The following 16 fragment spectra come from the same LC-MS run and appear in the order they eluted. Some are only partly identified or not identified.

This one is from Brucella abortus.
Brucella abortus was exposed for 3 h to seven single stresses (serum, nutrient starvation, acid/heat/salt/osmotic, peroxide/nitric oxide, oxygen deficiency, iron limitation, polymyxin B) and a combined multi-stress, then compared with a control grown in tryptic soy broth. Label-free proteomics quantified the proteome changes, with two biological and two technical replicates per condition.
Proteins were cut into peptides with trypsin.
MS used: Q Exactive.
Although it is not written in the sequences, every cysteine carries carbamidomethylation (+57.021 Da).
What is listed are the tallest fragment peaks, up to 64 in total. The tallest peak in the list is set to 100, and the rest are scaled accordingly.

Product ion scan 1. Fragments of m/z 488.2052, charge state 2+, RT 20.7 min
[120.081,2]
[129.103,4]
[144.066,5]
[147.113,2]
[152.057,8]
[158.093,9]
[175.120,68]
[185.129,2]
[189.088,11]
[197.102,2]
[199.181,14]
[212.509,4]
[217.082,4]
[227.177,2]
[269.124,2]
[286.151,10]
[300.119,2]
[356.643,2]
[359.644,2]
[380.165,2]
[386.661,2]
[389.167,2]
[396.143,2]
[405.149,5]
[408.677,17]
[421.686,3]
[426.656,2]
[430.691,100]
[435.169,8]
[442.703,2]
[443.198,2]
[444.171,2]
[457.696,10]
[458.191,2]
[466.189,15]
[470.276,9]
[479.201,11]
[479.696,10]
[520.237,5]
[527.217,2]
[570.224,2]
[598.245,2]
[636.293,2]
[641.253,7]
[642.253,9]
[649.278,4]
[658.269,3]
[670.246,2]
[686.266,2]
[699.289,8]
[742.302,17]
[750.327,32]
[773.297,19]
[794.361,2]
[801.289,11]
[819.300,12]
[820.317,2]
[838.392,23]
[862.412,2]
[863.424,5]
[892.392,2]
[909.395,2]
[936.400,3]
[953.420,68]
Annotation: no assignments
Candidates, best first: none found
Neutral mass: 974.396 Da

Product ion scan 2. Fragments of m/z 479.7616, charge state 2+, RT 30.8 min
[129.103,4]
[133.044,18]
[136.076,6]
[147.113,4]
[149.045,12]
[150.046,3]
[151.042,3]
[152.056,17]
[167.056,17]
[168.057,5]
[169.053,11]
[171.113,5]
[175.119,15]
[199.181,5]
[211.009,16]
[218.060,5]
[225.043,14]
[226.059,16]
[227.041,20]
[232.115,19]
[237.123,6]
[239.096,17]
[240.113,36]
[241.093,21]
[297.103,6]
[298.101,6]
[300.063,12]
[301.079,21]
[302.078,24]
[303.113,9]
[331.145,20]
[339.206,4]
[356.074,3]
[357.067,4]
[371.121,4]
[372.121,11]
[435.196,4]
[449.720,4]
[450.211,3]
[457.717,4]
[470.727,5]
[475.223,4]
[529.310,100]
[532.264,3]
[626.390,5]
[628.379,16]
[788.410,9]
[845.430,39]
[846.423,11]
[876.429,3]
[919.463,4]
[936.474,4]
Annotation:
175.119 → y1+
529.310 → y5+
628.379 → y6+
788.410 → y7+
845.430 → y8+
171.113 → b2+
331.145 → b3+
133.044 → Imm-C(cam)
Candidates, best first:
1. IGCVPSVAR (secure, 99%)
Cleavages seen: 5 of 8
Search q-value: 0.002
Neutral mass: 957.509 Da
Specificity: one end was not made by the enzyme

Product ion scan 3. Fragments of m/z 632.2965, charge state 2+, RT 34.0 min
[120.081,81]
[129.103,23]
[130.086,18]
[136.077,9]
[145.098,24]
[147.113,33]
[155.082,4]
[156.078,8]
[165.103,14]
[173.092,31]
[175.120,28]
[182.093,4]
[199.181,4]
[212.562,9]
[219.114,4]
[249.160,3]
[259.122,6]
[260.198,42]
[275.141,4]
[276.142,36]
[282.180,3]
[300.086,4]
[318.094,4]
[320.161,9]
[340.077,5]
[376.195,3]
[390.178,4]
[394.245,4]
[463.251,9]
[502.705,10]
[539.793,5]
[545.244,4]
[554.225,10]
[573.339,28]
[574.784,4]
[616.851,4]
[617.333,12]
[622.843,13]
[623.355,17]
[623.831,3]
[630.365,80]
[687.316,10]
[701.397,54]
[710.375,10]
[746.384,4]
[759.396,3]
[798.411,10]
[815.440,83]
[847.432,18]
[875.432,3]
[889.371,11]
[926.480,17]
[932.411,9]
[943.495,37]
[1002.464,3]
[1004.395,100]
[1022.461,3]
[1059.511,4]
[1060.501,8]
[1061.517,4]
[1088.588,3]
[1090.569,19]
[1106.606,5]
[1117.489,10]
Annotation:
147.113 → y1+
260.198 → y2+
710.375 → y6+
847.432 → y7+
1061.517 → y9+
574.784 → y10++
318.094 → b3+
554.225 → b5+
889.371 → b8+
1004.395 → b9+
502.705 → b9++
1117.489 → b10+
129.103 → y1-H2O+
130.086 → y1-NH3+
300.086 → b3-H2O+
Candidates, best first:
1. DSDVHLEADIK and a sodium ion in place of a proton (+21.982 Da), position not fixed by the fragments (probable, 90%)
Neutral mass: 1262.578 Da

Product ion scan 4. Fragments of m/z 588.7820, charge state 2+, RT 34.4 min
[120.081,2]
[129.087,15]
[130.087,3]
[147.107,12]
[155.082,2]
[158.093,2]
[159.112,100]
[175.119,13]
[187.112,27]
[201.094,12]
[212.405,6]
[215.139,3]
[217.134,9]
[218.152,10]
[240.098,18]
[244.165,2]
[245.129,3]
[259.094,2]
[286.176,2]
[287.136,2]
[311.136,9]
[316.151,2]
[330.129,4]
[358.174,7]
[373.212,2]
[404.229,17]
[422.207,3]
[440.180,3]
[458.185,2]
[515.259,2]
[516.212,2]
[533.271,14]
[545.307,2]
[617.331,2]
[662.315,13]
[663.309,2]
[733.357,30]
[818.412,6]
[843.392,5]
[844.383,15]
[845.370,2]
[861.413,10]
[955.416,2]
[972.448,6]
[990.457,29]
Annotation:
218.152 → y2+
404.229 → y3+
533.271 → y4+
662.315 → y5+
733.357 → y6+
861.413 → y7+
990.457 → y8+
316.151 → b3+
130.087 → y1-NH3+
515.259 → y4-H2O+
358.174 → y6-H2O++
843.392 → y7-H2O+
844.383 → y7-NH3+
422.207 → y7-H2O++
972.448 → y8-H2O+
159.112 → a2+
259.094 → int. EE
330.129 → int. AEE
516.212 → int. AEEW
Candidates, best first:
1. SVEQAEEWAK (secure, 99%)
Cleavages seen: 7 of 9
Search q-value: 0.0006
Neutral mass: 1175.549 Da
Specificity: one end was not made by the enzyme

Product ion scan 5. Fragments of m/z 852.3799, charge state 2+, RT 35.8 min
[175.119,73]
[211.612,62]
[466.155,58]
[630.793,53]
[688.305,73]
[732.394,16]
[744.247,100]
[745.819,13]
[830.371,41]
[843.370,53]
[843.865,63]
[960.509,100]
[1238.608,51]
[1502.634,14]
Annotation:
175.119 → y1+
732.394 → y7+
960.509 → y9+
1238.608 → y11+
745.819 → y13++
466.155 → b4+
744.247 → b6+
843.370 → precursor-H2O++
843.865 → precursor-NH3++
Candidates, best first:
1. VNDDYDVEQTGGTIR and a sodium ion in place of a proton (+21.982 Da), position not fixed by the fragments (uncertain, 40%)
Neutral mass: 1702.745 Da

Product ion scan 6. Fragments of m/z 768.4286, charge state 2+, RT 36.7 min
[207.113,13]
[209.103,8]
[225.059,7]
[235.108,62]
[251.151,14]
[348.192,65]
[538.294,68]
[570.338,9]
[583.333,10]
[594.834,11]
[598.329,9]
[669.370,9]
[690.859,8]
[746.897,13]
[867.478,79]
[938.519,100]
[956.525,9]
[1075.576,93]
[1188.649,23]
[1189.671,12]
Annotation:
583.333 → y5+
867.478 → y8+
938.519 → y9+
1075.576 → y10+
538.294 → y10++
1188.649 → y11+
594.834 → y11++
235.108 → b2+
348.192 → b3+
598.329 → b5+
669.370 → b6+
207.113 → a2+
570.338 → a5+
209.103 → int. HA
251.151 → int. IH
Candidates, best first:
1. AYIIHAGQVLTHGR (probable, 90%)
Cleavages seen: 6 of 13
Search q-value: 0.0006
Neutral mass: 1534.843 Da

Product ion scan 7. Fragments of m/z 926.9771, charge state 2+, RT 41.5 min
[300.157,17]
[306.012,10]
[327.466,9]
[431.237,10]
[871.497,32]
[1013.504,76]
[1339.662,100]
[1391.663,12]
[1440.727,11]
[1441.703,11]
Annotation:
431.237 → y3+
1013.504 → y8+
1339.662 → y11+
300.157 → b3+
Candidates, best first:
1. ADIITPTQPEIQDQQR (probable, 90%)
Cleavages seen: 4 of 15
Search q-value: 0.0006
Neutral mass: 1851.940 Da
Specificity: one end was not made by the enzyme

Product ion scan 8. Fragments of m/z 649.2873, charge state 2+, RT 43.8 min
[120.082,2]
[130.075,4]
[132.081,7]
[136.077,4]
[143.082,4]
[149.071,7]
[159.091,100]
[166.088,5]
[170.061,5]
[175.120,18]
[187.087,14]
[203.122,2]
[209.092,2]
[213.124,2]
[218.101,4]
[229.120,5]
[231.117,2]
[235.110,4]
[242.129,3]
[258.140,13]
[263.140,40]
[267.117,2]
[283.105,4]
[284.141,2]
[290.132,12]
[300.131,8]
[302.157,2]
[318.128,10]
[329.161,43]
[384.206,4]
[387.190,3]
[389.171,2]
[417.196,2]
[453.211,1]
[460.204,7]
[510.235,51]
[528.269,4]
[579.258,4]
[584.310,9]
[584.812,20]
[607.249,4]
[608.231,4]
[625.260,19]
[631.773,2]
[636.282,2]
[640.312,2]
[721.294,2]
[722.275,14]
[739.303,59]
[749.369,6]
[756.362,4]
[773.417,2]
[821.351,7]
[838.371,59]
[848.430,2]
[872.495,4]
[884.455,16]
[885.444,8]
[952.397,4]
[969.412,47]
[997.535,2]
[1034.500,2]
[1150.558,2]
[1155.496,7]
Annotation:
175.120 → y1+
453.211 → y3+
510.235 → y4+
625.260 → y5+
739.303 → y6+
838.371 → y7+
969.412 → y8+
1155.496 → y9+
143.082 → b2+
329.161 → b3+
460.204 → b4+
607.249 → y5-H2O+
608.231 → y5-NH3+
721.294 → y6-H2O+
722.275 → y6-NH3+
821.351 → y7-NH3+
203.122 → int. MV-CO
231.117 → int. MV
290.132 → int. WM-CO
318.128 → int. WM
417.196 → int. WMV
136.077 → Imm-Y
159.091 → Imm-W
Candidates, best first:
1. AAWMVNN[+0.9840]GYDR (secure, 99%)
Cleavages seen: 8 of 10
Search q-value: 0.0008
Neutral mass: 1296.560 Da

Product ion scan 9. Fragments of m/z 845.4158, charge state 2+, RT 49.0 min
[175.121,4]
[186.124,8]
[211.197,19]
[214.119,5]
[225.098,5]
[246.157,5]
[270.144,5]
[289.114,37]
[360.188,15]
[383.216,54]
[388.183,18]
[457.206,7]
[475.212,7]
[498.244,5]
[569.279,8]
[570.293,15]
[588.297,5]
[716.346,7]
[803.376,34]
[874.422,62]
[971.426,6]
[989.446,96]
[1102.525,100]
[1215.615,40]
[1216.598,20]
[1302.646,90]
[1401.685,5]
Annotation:
175.121 → y1+
246.157 → y2+
383.216 → y3+
498.244 → y4+
569.279 → y5+
716.346 → y6+
803.376 → y7+
874.422 → y8+
989.446 → y9+
1102.525 → y10+
1215.615 → y11+
1302.646 → y12+
289.114 → b3+
388.183 → b4+
475.212 → b5+
588.297 → b6+
971.426 → y9-H2O+
457.206 → b5-H2O+
570.293 → b6-H2O+
360.188 → a4+
186.124 → int. NV-CO
214.119 → int. NV
Candidates, best first:
1. SSNVSLLDASFADHAR (secure, 99%)
Cleavages seen: 13 of 15
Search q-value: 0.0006
Neutral mass: 1688.817 Da
Specificity: one end was not made by the enzyme

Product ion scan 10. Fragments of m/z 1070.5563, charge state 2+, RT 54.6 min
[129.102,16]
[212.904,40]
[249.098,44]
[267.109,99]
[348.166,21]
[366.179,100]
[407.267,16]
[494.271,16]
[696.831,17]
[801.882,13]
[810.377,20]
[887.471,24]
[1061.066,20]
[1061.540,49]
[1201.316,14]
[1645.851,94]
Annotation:
407.267 → y3+
1645.851 → y14+
887.471 → y15++
267.109 → b2+
366.179 → b3+
494.271 → b4+
810.377 → b14++
129.102 → y1-H2O+
249.098 → b2-H2O+
348.166 → b3-H2O+
801.882 → b14-NH3++
1061.066 → precursor-H2O++
1061.540 → precursor-NH3++
Candidates, best first:
1. EHVKPEEVDQAEVEIFLK at M+1 (probable, 90%)
Cleavages seen: 5 of 17
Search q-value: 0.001
Neutral mass: 2139.098 Da (M+1 peak)

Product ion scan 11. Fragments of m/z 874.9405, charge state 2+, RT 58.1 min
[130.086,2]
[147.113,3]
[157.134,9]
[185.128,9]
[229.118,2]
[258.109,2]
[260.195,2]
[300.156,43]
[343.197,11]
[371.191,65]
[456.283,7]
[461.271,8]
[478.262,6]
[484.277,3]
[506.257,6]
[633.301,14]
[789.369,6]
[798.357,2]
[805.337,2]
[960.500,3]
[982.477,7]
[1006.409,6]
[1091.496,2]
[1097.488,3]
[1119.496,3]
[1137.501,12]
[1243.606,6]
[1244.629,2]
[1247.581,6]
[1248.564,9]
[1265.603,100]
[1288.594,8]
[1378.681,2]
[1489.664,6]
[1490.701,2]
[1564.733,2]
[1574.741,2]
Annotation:
147.113 → y1+
260.195 → y2+
461.271 → y4+
798.357 → y7+
982.477 → y9+
1097.488 → y10+
1265.603 → y12+
633.301 → y12++
1378.681 → y13+
1564.733 → y15+
185.128 → b2+
300.156 → b3+
371.191 → b4+
484.277 → b5+
1288.594 → b13+
1489.664 → b15+
130.086 → y1-NH3+
1247.581 → y12-H2O+
1248.564 → y12-NH3+
157.134 → a2+
343.197 → a4+
456.283 → a5+
229.118 → int. LD
258.109 → int. ADA
Candidates, best first:
1. ALDAIPADALEADSNLK and a sodium ion in place of a proton (+21.982 Da), position not fixed by the fragments (probable, 90%)
Neutral mass: 1747.866 Da

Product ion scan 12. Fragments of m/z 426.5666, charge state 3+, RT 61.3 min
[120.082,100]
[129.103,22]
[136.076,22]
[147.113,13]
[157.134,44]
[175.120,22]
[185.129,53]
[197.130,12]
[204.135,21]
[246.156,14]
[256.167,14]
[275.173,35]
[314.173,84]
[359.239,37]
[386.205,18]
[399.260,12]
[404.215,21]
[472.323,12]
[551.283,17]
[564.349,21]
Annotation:
147.113 → y1+
204.135 → y2+
275.173 → y3+
404.215 → y4+
551.283 → y5+
185.129 → b2+
314.173 → b3+
129.103 → y1-H2O+
386.205 → y4-H2O+
157.134 → a2+
120.082 → Imm-F
Candidates, best first:
1. LAEIIDAFEAGK at M+1 (secure, 99%)
Cleavages seen: 7 of 11
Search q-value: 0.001
Neutral mass: 1276.678 Da (M+1 peak)

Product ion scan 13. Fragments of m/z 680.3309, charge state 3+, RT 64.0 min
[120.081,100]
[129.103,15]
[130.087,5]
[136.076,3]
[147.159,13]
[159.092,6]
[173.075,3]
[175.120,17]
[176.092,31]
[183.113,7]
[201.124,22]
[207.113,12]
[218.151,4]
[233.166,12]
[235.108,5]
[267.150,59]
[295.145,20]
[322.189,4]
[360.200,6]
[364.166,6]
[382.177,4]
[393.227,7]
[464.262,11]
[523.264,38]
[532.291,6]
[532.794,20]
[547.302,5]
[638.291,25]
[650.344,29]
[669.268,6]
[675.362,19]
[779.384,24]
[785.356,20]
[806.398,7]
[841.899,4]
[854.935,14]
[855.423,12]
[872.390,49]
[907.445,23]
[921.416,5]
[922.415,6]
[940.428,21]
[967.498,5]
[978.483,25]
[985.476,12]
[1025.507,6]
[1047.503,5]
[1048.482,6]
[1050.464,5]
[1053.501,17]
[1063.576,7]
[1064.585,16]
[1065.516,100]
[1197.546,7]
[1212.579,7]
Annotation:
175.120 → y1+
360.200 → y3+
523.264 → y4+
638.291 → y5+
785.356 → y6+
872.390 → y7+
985.476 → y8+
669.268 → b6+
940.428 → b9+
1053.501 → b10+
922.415 → b9-H2O+
1025.507 → a10+
120.081 → Imm-F
136.076 → Imm-Y
Candidates, best first:
1. MAAEHELTGLLSFDYGQR at M+1 (secure, 99%)
Cleavages seen: 9 of 17
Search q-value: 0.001
Neutral mass: 2037.971 Da (M+1 peak)

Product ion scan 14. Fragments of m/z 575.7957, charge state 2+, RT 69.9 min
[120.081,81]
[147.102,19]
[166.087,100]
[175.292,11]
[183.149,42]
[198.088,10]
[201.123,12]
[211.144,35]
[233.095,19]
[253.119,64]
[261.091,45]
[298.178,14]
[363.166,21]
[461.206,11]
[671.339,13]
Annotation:
166.087 → y1+
253.119 → y2+
261.091 → b2+
461.206 → b4+
671.339 → b6+
363.166 → y3-H2O+
233.095 → a2+
183.149 → int. PI-CO
201.123 → int. LS
211.144 → int. PI
298.178 → int. LSP
120.081 → Imm-F
Candidates, best first:
1. MELSPIVQSF (secure, 99%)
Cleavages seen: 5 of 9
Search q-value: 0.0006
Neutral mass: 1149.577 Da
Specificity: one end was not made by the enzyme

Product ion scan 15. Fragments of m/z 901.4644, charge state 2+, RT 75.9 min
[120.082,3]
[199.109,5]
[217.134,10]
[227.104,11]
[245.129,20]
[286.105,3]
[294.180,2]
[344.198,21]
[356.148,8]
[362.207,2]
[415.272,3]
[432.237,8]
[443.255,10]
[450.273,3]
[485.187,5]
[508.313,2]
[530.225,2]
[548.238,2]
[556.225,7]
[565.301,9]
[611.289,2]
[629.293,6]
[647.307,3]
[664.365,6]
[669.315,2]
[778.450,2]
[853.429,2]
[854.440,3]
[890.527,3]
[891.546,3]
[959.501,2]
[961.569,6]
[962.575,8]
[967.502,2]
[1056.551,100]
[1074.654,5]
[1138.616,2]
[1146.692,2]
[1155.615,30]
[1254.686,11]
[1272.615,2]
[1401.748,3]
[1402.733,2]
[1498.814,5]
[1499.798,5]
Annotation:
432.237 → y3+
959.501 → y8+
1056.551 → y9+
1155.615 → y10+
1254.686 → y11+
1401.748 → y12+
1498.814 → y13+
548.238 → b5+
647.307 → b6+
286.105 → b3-H2O+
530.225 → b5-H2O+
629.293 → b6-H2O+
199.109 → int. EP-CO
217.134 → int. PF-CO
227.104 → int. EP
245.129 → int. PF
344.198 → int. PFV
120.082 → Imm-F
Candidates, best first:
1. SSEPFVVPAEVLDAWR (probable, 90%)
Cleavages seen: 7 of 15
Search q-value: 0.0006
Neutral mass: 1800.914 Da
Specificity: one end was not made by the enzyme

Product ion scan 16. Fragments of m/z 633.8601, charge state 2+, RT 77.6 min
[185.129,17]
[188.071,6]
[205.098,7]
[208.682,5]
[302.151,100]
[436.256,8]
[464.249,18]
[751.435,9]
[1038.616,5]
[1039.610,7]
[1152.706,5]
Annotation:
205.098 → y1+
302.151 → y2+
751.435 → b8+
464.249 → b5-H2O+
Candidates, best first:
1. EPVGVVGIITPW (probable, 90%)
Cleavages seen: 3 of 11
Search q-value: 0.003
Neutral mass: 1265.706 Da
Specificity: one end was not made by the enzyme